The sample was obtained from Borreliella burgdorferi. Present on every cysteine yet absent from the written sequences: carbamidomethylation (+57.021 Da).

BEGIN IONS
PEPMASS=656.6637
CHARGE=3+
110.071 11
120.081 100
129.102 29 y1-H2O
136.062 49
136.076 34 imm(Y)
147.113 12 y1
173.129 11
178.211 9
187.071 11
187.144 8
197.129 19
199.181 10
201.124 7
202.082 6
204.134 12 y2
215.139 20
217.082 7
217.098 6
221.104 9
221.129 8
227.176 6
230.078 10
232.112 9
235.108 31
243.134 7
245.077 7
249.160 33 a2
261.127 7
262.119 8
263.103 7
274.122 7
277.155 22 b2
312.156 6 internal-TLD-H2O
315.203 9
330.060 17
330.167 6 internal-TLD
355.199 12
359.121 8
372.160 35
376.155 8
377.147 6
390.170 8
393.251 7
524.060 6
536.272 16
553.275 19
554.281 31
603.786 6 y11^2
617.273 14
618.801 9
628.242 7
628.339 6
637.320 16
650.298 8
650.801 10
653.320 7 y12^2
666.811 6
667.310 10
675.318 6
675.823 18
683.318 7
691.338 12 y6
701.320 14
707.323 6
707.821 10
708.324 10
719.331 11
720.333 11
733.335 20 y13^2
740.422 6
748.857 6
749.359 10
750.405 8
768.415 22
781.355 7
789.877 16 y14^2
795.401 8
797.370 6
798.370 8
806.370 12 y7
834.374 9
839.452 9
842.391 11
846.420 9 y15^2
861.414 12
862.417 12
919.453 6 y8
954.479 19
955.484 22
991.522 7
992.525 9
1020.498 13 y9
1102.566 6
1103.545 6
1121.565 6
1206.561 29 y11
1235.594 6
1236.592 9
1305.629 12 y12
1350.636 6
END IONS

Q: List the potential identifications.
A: YLILCVGETLDERDSGK, probability 0.99

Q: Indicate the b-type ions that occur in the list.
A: b2.

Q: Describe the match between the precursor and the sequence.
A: Since the calculated m/z is 656.6629, the error works out to +1.2 ppm.

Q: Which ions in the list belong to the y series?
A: y1, y2, y6, y7, y8, y9, y11, y12, y13, y14 and y15.

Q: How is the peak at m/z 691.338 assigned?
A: That's y6 at m/z 691.338, in other words the last 6 residues (ERDSGK), charge 1+.